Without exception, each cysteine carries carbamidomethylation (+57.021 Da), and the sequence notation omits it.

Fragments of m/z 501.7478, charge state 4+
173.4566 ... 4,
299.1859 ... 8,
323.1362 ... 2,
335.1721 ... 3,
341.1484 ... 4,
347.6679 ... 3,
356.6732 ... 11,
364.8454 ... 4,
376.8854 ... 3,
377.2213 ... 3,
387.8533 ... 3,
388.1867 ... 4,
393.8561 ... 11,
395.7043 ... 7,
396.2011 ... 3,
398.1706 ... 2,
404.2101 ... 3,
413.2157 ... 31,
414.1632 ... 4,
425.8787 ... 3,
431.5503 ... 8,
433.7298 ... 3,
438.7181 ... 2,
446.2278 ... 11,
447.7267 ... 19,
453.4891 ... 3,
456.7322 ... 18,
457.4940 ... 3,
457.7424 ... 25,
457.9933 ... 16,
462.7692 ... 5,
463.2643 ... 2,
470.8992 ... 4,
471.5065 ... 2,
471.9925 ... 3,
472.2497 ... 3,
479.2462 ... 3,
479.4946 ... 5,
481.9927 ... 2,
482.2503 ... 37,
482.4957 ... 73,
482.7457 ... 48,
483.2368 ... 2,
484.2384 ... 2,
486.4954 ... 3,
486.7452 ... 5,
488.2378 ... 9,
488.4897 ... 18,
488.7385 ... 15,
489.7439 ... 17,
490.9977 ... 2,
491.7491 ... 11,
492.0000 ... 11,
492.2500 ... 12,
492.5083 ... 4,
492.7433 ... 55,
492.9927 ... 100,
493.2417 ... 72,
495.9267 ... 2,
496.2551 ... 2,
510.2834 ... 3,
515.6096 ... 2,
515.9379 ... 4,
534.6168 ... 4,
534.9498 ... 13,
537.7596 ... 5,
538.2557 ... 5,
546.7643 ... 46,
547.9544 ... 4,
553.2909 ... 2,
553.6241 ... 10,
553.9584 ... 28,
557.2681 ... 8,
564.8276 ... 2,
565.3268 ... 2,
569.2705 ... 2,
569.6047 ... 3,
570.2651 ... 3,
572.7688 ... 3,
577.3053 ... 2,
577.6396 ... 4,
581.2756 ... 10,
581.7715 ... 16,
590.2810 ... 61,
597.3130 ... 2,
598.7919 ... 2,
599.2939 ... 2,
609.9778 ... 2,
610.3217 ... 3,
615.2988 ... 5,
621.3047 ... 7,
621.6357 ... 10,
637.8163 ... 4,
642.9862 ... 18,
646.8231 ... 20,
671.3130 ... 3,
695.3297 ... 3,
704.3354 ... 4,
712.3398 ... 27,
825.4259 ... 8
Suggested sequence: (carb)-VRPNSDLSNSTGQSPHHK, probability 45%
Neutral mass: 2002.962 Da
Labelled peaks: 590.2810 = y11 2+; 546.7643 = y10 2+; 413.2157 = b7 2+; 712.3398 = b6; 646.8231 = y12 2+; 447.7267 = b8-H2O 2+; 456.7322 = b8 2+; 489.7439 = y9 2+; 581.7715 = y11-NH3 2+; 446.2278 = y8 2+; 393.8561 = y11 3+; 356.6732 = b6 2+; 581.2756 = y11-H2O 2+; 621.6357 = y17 3+ iso1; 825.4259 = b7; 431.5503 = y12 3+; 299.1859 = b2; 557.2681 = b10 2+; 621.3047 = y17 3+; 395.7043 = y7 2+; 538.2557 = y10-NH3 2+; 537.7596 = y10-H2O 2+; 364.8454 = y10 3+; 637.8163 = y12-H2O 2+; 414.1632 = internal-PNSD; 704.3354 = y13 2+; 695.3297 = y13-H2O 2+; 510.2834 = b4; 404.2101 = y3-NH3; 347.6679 = b6-H2O 2+; 569.6047 = y16 3+ iso1; 599.2939 = b11-H2O 2+ iso1; 598.7919 = b11-H2O 2+; 597.3130 = b5; 569.2705 = y16 3+

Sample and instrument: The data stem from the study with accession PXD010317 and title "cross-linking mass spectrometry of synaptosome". Origin (species): Mus musculus. Recorded for this sample: run type: fraction series; strain: C57BL/6; material: cerebellum; extract: synaptosome fraction; treatment: DSSO cross-linking; fraction: SCX fraction 19. Peptides were generated by digestion with trypsin. Instrument: LTQ Orbitrap Elite; fragmentation: CID.